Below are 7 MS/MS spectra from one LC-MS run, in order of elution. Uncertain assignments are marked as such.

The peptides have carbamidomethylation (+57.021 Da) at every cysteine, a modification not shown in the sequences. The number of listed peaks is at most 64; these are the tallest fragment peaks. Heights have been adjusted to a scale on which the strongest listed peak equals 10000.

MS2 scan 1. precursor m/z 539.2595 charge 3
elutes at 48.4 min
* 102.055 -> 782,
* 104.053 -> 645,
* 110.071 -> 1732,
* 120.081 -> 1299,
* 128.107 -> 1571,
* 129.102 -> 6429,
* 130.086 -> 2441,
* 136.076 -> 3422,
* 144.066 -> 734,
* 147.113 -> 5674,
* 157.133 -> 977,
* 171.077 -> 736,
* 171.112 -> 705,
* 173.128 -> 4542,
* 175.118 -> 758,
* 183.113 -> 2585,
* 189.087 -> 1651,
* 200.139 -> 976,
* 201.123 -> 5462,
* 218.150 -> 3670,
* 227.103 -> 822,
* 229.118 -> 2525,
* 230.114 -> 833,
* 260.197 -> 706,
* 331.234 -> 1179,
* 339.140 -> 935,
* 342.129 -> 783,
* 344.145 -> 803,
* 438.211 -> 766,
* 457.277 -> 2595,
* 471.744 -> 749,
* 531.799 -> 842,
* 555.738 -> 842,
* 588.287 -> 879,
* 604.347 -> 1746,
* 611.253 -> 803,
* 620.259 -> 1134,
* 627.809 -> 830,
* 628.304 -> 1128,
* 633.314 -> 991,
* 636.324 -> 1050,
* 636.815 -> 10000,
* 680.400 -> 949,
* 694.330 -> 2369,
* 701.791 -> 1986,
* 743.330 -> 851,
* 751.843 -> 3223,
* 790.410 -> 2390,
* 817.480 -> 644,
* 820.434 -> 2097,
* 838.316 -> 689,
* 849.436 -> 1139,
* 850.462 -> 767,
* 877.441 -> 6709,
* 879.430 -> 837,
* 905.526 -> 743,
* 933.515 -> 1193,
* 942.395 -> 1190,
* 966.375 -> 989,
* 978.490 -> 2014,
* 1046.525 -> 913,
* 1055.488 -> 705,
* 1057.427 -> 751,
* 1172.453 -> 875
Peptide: IDDPEN[Deamidated]NHSYVIAK (50%); alternatively IDDPENN[Deamidated]HSYVIAK (45%)
The doubt is over which residue is modified.
Explained peaks, taking the likeliest candidate:
  636.815 y11^2
  129.102 y1-H2O
  147.113 y1
  201.123 a2
  218.150 y2
  136.076 immonium Y
  751.843 y13^2
  229.118 b2
  130.086 y1-NH3
  694.330 y12^2
  110.071 immonium H
  331.234 y3
  628.304 y11-NH3^2
  200.139 y2-H2O
  680.400 y6
  339.140 internal NHS
  1046.525 y9
  588.287 y10^2
  743.330 y13-NH3^2
  627.809 y11-H2O^2
  227.103 internal PE
  344.145 b3
  342.129 internal DPE
  102.055 immonium E

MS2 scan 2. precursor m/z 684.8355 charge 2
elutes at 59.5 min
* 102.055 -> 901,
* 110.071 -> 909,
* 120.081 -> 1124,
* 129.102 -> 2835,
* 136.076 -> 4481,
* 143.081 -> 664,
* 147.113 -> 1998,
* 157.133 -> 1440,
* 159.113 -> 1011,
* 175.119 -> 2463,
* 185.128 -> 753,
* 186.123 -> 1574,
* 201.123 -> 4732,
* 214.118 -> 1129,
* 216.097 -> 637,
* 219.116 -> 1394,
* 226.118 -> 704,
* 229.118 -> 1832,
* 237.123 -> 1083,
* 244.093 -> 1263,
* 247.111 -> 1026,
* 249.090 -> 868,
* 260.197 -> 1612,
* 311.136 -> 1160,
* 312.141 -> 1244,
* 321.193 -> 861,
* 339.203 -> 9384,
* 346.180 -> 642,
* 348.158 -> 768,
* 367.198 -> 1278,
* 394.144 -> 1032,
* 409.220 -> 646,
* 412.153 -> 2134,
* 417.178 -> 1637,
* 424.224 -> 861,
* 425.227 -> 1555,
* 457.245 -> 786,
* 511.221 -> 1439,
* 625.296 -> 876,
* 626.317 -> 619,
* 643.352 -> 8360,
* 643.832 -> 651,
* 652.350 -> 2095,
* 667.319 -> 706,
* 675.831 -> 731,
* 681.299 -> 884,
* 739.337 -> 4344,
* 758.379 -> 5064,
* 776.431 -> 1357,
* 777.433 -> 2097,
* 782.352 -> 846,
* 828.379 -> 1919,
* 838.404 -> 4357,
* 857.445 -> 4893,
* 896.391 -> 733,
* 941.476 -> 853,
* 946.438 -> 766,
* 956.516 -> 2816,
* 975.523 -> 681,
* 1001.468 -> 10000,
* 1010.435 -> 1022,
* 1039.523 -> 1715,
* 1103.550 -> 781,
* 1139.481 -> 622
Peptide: YTM[Oxidation]VVDPINSGR with an M+1 precursor (99%)
Explained peaks:
  643.352 y6
  758.379 y7
  857.445 y8
  136.076 immonium Y
  956.516 y9
  175.119 y1
  412.153 b3
  511.221 b4
  237.123 a2
  394.144 b3-H2O
  247.111 b2-H2O
  1103.550 y10
  348.158 b3-CH4SO
  346.180 internal M[Oxidation]VV

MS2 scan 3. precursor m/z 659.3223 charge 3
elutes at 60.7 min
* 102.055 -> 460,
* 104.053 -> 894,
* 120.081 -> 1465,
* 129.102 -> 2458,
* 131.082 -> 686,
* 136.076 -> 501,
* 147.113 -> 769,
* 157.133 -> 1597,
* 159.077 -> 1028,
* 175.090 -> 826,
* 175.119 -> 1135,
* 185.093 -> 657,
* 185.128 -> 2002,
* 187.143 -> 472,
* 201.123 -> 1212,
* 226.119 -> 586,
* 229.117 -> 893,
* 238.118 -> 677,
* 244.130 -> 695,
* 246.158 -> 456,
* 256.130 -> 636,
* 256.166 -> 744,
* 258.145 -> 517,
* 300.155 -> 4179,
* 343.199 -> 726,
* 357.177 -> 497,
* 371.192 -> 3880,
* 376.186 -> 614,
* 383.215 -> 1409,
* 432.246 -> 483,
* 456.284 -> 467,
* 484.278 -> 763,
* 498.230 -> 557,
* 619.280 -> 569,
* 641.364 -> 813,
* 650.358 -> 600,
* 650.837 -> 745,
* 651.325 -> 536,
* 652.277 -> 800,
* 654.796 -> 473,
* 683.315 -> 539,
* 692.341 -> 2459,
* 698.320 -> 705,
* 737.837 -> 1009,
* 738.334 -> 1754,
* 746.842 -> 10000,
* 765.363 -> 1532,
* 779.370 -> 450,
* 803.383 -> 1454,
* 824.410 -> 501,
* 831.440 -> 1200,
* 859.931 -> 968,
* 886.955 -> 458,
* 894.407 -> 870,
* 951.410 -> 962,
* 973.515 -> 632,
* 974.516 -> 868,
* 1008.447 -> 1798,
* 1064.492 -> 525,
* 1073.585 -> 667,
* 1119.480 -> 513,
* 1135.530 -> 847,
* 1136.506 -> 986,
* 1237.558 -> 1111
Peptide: ADIALPSATQNELN[Ammonia-loss]GDHAR (70%); alternatively something unlisted (30%)
Explained peaks:
  746.842 y14^2
  300.155 b3
  371.192 b4
  185.128 internal IA
  1008.447 y9
  738.334 y14-NH3^2
  157.133 internal IA-CO
  765.363 y7
  803.383 y15^2
  383.215 y3
  201.123 internal DI-CO
  175.119 y1
  1237.558 y11
  159.077 a2
  737.837 y14-H2O^2
  1136.506 y10
  229.117 internal DI
  894.407 y8
  652.277 y6
  484.278 b5
  343.199 a4
  698.320 y13^2
  238.118 internal PSA-H2O
  185.093 internal PS
  256.130 internal PSA
  619.280 y11^2
  1119.480 y10-NH3
  357.177 internal NEL
  654.796 y12^2
  456.284 a5
  102.055 immonium E
  246.158 y2

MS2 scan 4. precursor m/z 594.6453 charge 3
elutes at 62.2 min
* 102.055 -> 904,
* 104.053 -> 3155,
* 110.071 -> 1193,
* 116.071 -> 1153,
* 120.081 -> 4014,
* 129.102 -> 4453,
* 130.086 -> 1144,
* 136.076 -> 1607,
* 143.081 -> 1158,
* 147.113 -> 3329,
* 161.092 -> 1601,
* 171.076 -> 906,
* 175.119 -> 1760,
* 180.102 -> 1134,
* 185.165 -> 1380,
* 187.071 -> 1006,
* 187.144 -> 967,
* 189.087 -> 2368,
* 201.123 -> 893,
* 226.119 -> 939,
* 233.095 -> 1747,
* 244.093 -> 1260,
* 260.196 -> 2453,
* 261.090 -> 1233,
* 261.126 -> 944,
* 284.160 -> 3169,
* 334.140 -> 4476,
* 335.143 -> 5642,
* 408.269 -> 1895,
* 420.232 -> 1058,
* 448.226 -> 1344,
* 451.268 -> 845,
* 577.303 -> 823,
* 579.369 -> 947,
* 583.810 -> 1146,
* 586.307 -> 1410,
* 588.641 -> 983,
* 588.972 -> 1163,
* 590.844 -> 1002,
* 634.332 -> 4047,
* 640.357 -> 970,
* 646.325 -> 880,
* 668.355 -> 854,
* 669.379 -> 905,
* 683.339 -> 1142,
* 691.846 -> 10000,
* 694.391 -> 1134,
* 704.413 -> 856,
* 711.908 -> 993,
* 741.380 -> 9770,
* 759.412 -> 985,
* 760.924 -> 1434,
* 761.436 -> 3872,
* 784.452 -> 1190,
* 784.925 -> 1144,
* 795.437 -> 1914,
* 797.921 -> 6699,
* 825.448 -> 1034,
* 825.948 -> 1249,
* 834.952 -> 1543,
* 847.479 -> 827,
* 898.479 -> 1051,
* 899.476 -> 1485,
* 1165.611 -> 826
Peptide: MENKIQELTDKIYR with an M+1 precursor (90%)
Explained peaks:
  104.053 immonium M
  795.437 y6
  175.119 y1
  233.095 a2
  136.076 immonium Y
  760.924 y12^2
  825.948 y13^2+i
  261.090 b2
  588.972 prec-NH3^3+i
  694.391 y5
  825.448 y13^2
  588.641 prec-NH3^3
  579.369 y4
  102.055 immonium E
  451.268 y3
  1165.611 y9

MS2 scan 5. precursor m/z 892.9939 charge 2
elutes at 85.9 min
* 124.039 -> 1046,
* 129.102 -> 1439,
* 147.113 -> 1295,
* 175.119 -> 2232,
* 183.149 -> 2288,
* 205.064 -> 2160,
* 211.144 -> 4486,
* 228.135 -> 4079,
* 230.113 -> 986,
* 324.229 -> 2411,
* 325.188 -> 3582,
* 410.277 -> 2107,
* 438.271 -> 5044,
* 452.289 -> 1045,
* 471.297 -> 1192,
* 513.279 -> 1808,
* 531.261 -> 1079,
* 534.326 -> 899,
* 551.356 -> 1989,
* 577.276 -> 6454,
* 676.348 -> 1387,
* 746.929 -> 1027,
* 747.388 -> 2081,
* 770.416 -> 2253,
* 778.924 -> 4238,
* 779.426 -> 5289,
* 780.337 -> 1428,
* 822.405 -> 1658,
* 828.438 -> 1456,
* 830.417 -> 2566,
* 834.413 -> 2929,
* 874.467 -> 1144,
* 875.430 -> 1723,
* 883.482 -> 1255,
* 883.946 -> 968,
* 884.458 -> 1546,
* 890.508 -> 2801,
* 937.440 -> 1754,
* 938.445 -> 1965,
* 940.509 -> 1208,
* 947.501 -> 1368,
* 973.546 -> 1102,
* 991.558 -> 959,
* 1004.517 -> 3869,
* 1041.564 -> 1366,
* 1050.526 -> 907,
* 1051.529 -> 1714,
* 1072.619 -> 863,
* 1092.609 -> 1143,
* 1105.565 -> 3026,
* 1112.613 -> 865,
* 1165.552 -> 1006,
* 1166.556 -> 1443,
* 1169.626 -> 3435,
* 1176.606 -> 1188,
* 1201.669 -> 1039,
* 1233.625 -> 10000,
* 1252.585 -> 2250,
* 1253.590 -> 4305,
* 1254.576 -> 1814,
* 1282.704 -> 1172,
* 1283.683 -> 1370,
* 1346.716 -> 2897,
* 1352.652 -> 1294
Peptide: INPLIGATGLSAVPM[Oxidation]ASR with an M+1 precursor (99%)
Explained peaks:
  1233.625 y13
  577.276 y5
  779.426 y16^2+i
  438.271 b4
  211.144 internal PL
  778.924 y16^2
  228.135 b2
  1004.517 y10
  325.188 b3
  1169.626 y13-CH4SO
  1105.565 y11
  834.413 y8
  1346.716 y14
  324.229 internal PLI
  183.149 internal PL-CO
  770.416 y16-NH3^2
  175.119 y1
  410.277 a4
  747.388 y7
  551.356 b5
  513.279 y5-CH4SO
  676.348 y6
  947.501 y9
  1041.564 y11-CH4SO
  883.482 prec-H2O^2
  1176.606 y12
  1282.704 y14-CH4SO
  452.289 internal PLIGA
  746.929 y16-CH4SO^2
  230.113 internal GAT
  534.326 b5-NH3
  1112.613 y12-CH4SO

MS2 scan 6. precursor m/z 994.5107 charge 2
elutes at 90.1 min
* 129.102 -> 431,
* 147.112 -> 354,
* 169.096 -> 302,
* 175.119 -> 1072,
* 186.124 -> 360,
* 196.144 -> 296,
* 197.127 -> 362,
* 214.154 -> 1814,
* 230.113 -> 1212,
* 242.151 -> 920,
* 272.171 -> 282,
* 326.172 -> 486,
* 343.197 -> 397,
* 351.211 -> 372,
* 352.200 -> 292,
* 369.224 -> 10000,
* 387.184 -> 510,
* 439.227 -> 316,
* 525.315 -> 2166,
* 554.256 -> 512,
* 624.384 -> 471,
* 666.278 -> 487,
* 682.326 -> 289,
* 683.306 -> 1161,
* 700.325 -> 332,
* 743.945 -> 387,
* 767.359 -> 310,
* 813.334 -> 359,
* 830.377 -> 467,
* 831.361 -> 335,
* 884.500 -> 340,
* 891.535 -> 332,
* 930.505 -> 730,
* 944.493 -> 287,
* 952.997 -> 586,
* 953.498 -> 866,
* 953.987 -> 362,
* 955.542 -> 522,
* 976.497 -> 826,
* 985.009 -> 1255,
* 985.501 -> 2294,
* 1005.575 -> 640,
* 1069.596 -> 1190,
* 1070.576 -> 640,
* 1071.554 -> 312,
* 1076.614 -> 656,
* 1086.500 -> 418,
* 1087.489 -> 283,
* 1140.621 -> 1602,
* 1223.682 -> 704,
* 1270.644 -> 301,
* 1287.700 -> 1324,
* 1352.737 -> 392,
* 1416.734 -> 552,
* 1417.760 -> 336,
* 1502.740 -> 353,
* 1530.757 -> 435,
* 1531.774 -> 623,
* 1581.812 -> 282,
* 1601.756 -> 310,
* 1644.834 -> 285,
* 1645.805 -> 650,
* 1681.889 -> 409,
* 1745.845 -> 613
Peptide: QITNNEFANAM[Oxidation]LVGVPPR with an M+1 precursor (99%)
Explained peaks:
  369.224 y3
  985.501 prec-NH3^2
  525.315 y5
  214.154 a2
  1140.621 y11
  1287.700 y12
  985.009 prec-H2O^2
  1069.596 y10
  683.306 b6-NH3
  175.119 y1
  242.151 b2
  1531.774 y14+i
  1745.845 y16
  1416.734 y13
  955.542 y9
  554.256 b5-NH3
  326.172 b3-NH3
  624.384 y6
  830.377 b7-NH3
  1530.757 y14
  1086.500 b10-NH3
  343.197 b3
  1352.737 y13-CH4SO
  197.127 internal VP
  884.500 y8
  700.325 b6
  439.227 b4-H2O
  1601.756 b15-NH3
  1270.644 y12-NH3
  352.200 y3-NH3
  682.326 b6-H2O
  1644.834 y15
  272.171 y2

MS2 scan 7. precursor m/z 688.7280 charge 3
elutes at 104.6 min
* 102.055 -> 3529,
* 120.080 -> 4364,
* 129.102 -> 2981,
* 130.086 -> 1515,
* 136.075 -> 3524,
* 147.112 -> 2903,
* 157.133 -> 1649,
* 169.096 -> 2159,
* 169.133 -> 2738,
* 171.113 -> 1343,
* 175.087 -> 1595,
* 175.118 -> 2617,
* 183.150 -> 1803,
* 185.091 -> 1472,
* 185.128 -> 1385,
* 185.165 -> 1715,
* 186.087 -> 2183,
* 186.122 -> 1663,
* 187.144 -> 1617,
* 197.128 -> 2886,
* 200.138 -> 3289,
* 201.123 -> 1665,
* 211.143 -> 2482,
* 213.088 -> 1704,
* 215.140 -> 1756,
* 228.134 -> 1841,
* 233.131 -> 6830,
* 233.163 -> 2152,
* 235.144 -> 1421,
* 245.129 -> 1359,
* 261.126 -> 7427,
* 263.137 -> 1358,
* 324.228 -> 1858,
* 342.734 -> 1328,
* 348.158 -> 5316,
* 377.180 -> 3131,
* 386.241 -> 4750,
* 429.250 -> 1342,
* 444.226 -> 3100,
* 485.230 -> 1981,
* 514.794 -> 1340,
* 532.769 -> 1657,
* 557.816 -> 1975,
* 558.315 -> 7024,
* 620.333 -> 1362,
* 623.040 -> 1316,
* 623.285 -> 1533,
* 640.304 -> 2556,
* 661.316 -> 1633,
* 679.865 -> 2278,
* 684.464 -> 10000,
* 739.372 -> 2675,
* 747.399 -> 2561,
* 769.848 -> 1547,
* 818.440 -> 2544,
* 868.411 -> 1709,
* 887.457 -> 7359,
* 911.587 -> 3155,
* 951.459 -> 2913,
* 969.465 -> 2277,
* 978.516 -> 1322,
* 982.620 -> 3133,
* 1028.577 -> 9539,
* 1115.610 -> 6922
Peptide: PTNVNNVETLANIPIILTK (90%)
Explained peaks:
  684.464 y6
  102.055 immonium E
  911.587 y8
  982.620 y9
  129.102 y1-H2O
  951.459 b9-H2O
  147.112 y1
  739.372 b7
  640.304 b6
  969.465 b9
  324.228 internal IPI
  868.411 b8
  623.285 b6-NH3
  130.086 y1-NH3
  171.113 a2
  342.734 y6^2

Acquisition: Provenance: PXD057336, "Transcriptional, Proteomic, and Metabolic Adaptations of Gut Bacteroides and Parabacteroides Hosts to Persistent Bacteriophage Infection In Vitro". Digested with trypsin. Fragmentation was carried out by HCD, with Orbitrap Exploris 480 as the instrument.